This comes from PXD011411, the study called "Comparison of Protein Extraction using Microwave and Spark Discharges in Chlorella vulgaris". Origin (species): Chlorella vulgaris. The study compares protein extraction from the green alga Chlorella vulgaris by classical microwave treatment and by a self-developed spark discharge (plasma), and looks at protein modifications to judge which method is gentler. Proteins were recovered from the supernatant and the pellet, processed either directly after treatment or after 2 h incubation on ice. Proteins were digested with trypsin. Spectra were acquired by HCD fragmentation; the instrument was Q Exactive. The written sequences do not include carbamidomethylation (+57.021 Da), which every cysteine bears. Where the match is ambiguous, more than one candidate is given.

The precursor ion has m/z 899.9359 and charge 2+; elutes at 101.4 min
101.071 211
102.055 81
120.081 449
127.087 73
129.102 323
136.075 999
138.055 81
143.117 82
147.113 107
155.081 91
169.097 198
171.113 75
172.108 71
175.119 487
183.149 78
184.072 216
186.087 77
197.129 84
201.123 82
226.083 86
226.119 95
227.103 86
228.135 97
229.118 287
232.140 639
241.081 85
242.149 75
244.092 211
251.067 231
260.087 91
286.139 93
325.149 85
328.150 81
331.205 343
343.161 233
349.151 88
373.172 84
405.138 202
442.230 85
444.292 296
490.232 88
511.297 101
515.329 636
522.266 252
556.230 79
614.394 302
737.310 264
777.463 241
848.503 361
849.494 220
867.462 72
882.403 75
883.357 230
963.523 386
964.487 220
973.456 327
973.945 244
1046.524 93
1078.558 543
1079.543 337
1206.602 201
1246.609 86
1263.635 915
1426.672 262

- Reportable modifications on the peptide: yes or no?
  No, none.

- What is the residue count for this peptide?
  17 amino acid residues.

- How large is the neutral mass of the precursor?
  A neutral mass of 1797.857 Da follows from (m/z − 1.00728) × 2.

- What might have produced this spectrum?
  LDGSYGQDDAYVALVGR
Assignment confidence: very high

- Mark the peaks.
  y1 +R = 175.119, y2 +G = 232.140, y3 +V = 331.205, y4 +L = 444.292, y5 +A = 515.329, y6 +V = 614.394, y7 +Y = 777.463, y8 +A = 848.503, y9 +D = 963.523, y10 +D = 1078.558, y11 +Q = 1206.602, y12 +G = 1263.635, y13 +Y = 1426.672, b2 +LD = 229.118, b3 +G = 286.139, b4 +S = 373.172, y12-NH3 = 1246.609, a2 = 201.123, internal-VA-CO = 143.117, internal-VA = 171.113, internal-GQ = 186.087, internal-QD = 244.092, internal-DGS = 260.087, internal-YGQ = 349.151, imm(Q) = 101.071, imm(Y) = 136.075